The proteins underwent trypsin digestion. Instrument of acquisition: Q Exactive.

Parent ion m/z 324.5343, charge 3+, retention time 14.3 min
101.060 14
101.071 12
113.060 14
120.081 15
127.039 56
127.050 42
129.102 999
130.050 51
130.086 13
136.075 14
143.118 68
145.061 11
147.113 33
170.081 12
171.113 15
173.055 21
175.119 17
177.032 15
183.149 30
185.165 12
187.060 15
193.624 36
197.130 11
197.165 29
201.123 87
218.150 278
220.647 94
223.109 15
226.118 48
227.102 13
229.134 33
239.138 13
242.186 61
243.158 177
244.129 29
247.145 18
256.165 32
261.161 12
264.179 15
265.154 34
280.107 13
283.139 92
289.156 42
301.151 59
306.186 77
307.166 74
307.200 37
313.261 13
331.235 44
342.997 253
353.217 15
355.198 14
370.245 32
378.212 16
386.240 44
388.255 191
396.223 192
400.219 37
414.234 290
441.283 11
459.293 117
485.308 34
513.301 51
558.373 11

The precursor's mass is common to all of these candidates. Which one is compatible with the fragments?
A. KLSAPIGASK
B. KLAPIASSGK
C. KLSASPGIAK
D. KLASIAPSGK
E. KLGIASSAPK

C fits best.

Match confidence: firm, 98%
Labelled peaks:
* 129.102 = y1-H2O
* 130.086 = y1-NH3
* 147.113 = y1
* 201.123 = y2-NH3
* 218.150 = y2
* 242.186 = b2
* 243.158 = y5^2+
* 331.235 = y3
* 355.198 = internal SPGI
* 370.245 = y4-H2O
* 388.255 = y4
* 485.308 = y5